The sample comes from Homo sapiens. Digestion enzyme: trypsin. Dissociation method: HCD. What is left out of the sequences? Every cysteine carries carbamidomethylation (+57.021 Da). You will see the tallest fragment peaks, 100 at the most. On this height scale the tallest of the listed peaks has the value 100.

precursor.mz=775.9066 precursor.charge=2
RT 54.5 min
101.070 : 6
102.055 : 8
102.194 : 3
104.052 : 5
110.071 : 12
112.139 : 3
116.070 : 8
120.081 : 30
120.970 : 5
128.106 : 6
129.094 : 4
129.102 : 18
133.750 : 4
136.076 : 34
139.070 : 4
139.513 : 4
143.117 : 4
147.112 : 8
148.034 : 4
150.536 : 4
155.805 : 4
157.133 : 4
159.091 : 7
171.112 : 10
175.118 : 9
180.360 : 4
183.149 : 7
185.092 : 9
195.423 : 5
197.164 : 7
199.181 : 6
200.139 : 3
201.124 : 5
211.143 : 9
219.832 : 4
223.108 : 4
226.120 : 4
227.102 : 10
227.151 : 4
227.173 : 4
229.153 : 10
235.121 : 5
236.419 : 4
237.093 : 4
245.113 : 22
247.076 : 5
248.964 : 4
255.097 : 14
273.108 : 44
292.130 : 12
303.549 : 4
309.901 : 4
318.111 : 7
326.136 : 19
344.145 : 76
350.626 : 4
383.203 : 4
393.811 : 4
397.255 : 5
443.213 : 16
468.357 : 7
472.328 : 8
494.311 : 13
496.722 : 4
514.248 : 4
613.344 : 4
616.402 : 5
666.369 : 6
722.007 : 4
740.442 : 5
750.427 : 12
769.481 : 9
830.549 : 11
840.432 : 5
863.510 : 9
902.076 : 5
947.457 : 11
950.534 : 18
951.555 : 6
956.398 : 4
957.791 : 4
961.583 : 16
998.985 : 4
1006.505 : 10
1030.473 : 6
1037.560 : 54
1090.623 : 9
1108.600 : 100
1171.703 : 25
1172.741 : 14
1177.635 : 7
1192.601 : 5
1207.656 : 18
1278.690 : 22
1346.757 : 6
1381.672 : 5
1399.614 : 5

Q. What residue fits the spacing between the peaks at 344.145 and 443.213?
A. The two peaks differ by 99.068; this matches valine (V), residue mass 99.068.

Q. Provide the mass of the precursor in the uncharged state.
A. The calculation (m/z − 1.00728) × 2 returns 1549.799 Da.

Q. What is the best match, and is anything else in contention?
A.
#1 (+42.01)-TEAVASSLYDILAR, 99%

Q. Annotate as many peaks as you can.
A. 1108.600: y10, 344.145: b3, 1037.560: y9, 273.108: b2, 136.076: Imm-Y, 1278.690: y12, 245.113: a2, 326.136: b3-H2O, 1207.656: y11, 950.534: y8, 443.213: b4, 255.097: b2-H2O, 750.427: y6, 171.112: int(AV), 175.118: y1, 863.510: y7, 116.070: a1, 102.055: Imm-E, 472.328: y4, 201.124: int(SL), 143.117: int(AV-CO), 514.248: b5

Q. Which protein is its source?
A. Beta-galactosidase (GLB1, P16278), residues 286 to 299.

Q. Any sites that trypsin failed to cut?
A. No.